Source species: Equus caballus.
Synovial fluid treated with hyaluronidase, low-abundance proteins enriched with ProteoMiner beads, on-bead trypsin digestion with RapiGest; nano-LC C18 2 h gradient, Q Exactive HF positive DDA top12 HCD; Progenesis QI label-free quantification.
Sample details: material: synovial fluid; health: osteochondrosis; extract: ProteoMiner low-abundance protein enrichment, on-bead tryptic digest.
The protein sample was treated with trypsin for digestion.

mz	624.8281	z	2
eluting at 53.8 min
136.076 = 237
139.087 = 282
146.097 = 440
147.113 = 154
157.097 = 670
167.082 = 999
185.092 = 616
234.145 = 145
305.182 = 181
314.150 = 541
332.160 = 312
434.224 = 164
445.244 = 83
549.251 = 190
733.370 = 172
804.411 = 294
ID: [Delta:H(2)C(2)]-ASFLAAIDEASK (strong, 90%)
Modifications: an acetaldehyde adduct on the N-terminus | Calculated monoisotopic mass: 1247.6398 Da | Mass error: +1.5 ppm | Cleavages seen: 9 of 11 | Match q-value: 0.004 | Source protein: Apolipoprotein A-I (APOA1, A0A9L0RR06) | Protein's organism: Equus caballus | Measured neutral mass: 1247.642 Da | Order not fixed by the main ion series: A1-S2, A6-I7
Assigned peaks: y1 = 147.113; a2 = 157.097; b2-H2O = 167.082; b2 = 185.092; y2 = 234.145; y3 = 305.182; b3-H2O = 314.150; b3 = 332.160; y4 = 434.224; b4 = 445.244; y5 = 549.251; y7 = 733.370; y8 = 804.411